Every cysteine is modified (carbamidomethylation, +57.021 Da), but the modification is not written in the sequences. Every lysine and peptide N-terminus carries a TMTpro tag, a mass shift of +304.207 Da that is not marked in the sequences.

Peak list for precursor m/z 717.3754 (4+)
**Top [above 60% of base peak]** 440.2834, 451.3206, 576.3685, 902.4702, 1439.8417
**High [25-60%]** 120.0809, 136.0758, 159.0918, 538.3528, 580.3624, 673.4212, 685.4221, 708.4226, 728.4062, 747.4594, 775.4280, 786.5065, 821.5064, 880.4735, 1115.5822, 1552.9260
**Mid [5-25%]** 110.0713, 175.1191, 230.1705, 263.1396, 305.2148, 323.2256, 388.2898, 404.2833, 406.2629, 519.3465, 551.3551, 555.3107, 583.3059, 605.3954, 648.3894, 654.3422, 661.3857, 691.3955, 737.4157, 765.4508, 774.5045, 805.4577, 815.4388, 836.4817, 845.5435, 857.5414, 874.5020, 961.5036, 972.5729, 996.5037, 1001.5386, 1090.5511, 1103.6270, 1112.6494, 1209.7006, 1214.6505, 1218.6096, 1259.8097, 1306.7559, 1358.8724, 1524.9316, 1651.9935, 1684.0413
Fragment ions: 451.3206 (y(1) +K), 580.3624 (y(2) +E), 708.4226 (y(3) +Q), 821.5064 (y(4) +I), 555.3107 (b(2) +YS), 765.4508 (b(4) +PI), 880.4735 (b(5) +D), 691.3955 (y(3)-NH3), 440.2834 (a(1)), 136.0758 (imm. Y), 305.2148 (tag ion)
Possible peptides: {"YSPIDYSDGSGMNLLQIQEK": "fairly confident"}
Modified residues: only the fixed ones
Formula: C114[13C]14H202N26[15N]4O41S
Explained intensity: 25%
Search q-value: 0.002
Protein: Xylulose kinase (Xylb, Q3MIF4)

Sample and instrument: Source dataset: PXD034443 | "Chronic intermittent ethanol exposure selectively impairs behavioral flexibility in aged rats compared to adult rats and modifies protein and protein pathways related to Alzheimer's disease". In terms of species, the sample is from Rattus norvegicus. Experimental condition: material: hippocampus; time: young adult (8 weeks old at start); tmt mix: ethanol gavage and water gavage rats; fraction: 3. Proteins were proteolysed with trypsin. Instrument: Q Exactive HF.